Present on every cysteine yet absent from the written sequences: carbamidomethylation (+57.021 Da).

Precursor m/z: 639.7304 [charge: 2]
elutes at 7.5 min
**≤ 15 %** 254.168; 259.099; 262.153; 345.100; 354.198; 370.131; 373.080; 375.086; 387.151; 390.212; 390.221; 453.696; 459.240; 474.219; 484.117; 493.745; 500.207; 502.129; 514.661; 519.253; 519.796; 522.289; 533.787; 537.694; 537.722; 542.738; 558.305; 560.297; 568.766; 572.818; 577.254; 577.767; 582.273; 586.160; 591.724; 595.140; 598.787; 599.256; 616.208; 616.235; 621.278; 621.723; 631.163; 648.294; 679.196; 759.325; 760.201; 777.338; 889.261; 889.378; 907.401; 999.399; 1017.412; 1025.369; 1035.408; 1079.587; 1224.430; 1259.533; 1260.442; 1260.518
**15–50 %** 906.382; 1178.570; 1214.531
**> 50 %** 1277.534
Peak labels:
262.153  y2 +SR
390.212  y3 +Q
519.253  y4 +E
648.294  y5 +E
777.338  y6 +E
906.382  y7 +E
453.696  y7²⁺
1035.408  y8 +E
373.080  b2 +Y(ph)E
502.129  b3 +E
631.163  b4 +E
760.201  b5 +E
889.261  b6 +E
759.325  y6-H2O
1017.412  y8-H2O
484.117  b3-H2O
387.151  internal-EEQ
Candidate peptides:
1) Y(ph)EEEEEQSR, 99%
Formula: C48H72N13O26P; Intensity explained: 27%; Backbone bonds with an ion: 7 of 8; Observed mass: 1277.446 Da

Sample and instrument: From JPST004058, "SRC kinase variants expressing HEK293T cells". This sample is of Homo sapiens origin. Experimental condition: strain: HEK293T; material: cell lysate; extract: TiO2 phosphopeptide enrichment. The enzyme used for digestion was trypsin.